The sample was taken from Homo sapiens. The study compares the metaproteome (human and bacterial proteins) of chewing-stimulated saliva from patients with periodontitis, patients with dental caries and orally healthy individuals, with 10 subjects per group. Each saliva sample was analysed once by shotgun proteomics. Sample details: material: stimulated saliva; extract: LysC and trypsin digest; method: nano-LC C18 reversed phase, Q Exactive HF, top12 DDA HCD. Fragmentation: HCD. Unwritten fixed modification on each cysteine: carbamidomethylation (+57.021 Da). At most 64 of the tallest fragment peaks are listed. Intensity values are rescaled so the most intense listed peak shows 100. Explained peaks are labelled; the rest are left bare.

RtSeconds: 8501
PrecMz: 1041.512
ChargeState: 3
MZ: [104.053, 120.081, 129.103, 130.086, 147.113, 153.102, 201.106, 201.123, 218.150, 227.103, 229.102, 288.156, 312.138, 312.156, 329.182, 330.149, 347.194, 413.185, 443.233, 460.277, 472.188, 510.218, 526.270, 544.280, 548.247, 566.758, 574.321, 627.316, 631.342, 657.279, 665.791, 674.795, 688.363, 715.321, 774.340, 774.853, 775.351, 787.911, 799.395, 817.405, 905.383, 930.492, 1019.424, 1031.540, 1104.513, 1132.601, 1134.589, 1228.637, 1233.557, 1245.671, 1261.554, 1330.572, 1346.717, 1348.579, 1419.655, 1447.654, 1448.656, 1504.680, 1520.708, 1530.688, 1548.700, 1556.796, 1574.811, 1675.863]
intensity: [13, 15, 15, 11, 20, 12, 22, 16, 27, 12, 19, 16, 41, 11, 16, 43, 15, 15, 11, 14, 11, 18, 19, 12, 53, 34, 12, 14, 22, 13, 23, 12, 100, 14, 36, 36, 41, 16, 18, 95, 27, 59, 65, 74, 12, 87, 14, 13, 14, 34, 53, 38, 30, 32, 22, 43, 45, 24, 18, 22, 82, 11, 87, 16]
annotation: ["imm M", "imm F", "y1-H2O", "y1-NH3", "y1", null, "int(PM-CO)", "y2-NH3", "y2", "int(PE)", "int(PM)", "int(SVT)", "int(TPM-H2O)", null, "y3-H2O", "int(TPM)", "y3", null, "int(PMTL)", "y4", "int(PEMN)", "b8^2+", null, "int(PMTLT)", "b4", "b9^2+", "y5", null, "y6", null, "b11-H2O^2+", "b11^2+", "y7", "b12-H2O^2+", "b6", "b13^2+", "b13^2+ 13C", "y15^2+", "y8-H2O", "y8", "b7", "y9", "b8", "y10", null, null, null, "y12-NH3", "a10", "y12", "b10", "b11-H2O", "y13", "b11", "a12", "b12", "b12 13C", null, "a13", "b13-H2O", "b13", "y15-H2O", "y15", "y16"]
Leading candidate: DREFPEMNLESVTPMTLTTLEGGNLEAK
Probability correct: 99%
Alternative assignments: none in contention
Molecular formula: C133H216N34O48S2; Calculated mass: 3121.4948 Da; Taxon: Homo sapiens; Measured neutral mass: 3121.514 Da; Stretches of unproven order: D1-F4, P5-E6, P14-M15, L17-T18